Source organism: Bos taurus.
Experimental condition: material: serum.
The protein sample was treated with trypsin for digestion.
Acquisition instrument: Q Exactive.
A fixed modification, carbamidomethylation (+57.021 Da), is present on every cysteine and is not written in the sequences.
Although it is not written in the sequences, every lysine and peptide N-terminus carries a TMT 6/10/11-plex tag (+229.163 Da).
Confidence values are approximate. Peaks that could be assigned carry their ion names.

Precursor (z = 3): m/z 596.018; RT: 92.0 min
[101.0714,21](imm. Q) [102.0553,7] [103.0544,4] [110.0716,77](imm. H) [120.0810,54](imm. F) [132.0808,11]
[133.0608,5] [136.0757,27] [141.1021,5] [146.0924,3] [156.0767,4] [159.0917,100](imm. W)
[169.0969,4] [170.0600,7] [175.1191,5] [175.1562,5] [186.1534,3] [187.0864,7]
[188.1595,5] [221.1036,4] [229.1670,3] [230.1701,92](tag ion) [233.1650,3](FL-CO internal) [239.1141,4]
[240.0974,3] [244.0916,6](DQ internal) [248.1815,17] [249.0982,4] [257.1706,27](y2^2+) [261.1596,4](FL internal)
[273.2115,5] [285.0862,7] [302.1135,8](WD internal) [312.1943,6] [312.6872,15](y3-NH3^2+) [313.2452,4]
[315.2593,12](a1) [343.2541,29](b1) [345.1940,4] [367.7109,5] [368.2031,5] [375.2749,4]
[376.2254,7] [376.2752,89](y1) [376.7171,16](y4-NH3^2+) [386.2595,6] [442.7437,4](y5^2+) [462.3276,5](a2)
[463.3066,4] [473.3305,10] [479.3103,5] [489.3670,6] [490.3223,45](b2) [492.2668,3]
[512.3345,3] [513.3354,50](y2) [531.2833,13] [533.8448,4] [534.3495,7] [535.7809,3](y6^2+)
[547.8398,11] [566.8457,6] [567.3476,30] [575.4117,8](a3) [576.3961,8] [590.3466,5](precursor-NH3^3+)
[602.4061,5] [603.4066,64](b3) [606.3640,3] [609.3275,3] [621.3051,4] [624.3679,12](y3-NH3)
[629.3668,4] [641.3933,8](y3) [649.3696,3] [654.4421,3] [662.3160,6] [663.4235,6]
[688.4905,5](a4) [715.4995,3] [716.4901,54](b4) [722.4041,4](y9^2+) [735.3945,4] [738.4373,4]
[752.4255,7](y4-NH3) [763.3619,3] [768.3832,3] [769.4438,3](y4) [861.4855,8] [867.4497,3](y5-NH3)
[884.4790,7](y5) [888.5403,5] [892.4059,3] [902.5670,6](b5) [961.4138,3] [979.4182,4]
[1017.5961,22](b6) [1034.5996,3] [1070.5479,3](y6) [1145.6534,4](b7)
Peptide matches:
- LFLLWDQQHK: very strong
Modified residues: only the fixed ones | Calculated monoisotopic mass: 1785.0343 Da | Share of listed intensity explained: 70% | Bond coverage: 9 of 9 | Peptide ends: one end was not made by the enzyme